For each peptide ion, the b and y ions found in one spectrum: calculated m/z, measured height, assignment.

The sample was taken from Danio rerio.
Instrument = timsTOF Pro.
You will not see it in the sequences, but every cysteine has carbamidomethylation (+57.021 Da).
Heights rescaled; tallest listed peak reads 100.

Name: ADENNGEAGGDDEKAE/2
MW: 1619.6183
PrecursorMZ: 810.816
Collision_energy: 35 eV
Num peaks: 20
219.098 59 y2
347.193 63 y3
430.157 55 b4
476.235 89 y4
544.200 72 b5
591.262 25 y5
601.221 56 b6
706.289 55 y6
730.264 76 b7
763.310 80 y7
801.301 13 b8
820.332 100 y8
858.322 66 b9
891.369 13 y9
915.344 35 b10
1020.412 51 y10
1077.433 51 y11
1191.476 51 y12
1305.519 56 y13
1402.535 56 b14

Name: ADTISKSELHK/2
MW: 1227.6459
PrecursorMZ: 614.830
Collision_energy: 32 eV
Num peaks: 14
284.172 11 y2
288.119 100 b3
397.256 12 y3
488.235 86 b5
526.298 26 y4
613.330 60 y5
616.330 54 b6
741.425 54 y6
828.457 27 y7
832.405 30 b8
941.541 14 y8
945.489 46 b9
1042.589 24 y9
1082.548 11 b10

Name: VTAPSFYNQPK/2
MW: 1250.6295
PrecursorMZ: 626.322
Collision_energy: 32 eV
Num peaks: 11
244.166 24 y2
369.213 29 b4
372.224 39 y3
486.267 61 y4
603.314 51 b6
649.330 37 y5
796.399 13 y6
880.420 47 b8
883.431 24 y7
980.484 100 y8
1051.521 59 y9

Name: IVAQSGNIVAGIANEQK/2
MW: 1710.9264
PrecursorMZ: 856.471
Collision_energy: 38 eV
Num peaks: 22
213.160 27 b2
275.171 41 y2
284.197 58 b3
404.214 65 y3
412.255 62 b4
499.287 50 b5
518.257 41 y4
556.309 95 b6
589.294 59 y5
670.352 46 b7
702.378 38 y6
759.400 100 y7
783.436 19 b8
830.437 30 y8
882.504 14 b9
929.505 31 y9
1042.589 31 y10
1123.647 43 b12
1156.632 31 y11
1213.654 30 y12
1300.686 35 y13
1308.727 28 b14

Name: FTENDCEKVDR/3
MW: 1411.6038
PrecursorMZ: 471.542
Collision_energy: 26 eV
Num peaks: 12
290.146 25 y2
389.214 36 y3
403.695 32 y6++
461.208 45 y7++
517.309 23 y4
518.230 22 y8++
582.751 81 y9++
633.275 100 y10++
646.352 37 y5
806.383 51 y6
921.409 10 y7
1035.452 23 y8

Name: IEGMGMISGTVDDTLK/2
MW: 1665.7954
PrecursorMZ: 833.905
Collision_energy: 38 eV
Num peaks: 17
243.134 72 b2
260.197 55 y2
300.155 100 b3
431.196 58 b4
476.271 88 y4
488.217 13 b5
591.298 52 y5
619.258 93 b6
690.367 17 y6
732.342 29 b7
791.415 13 y7
819.374 32 b8
848.436 29 y8
935.468 64 y9
1048.552 30 y10
1076.511 32 b11
1236.614 13 y12

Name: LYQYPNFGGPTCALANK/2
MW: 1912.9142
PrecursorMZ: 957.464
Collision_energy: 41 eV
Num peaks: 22
261.156 11 y2
277.155 25 b2
332.193 43 y3
405.213 69 b3
445.277 41 y4
516.314 73 y5
568.277 100 b4
665.329 32 b5
676.345 11 y6
777.392 9 y7
779.372 39 b6
874.445 21 y8
926.441 100 b7
931.467 10 y9
983.462 55 b8
988.488 71 y10
1040.484 20 b9
1135.556 41 y11
1137.536 47 b10
1346.652 39 y13
1469.652 9 b13
1509.715 9 y14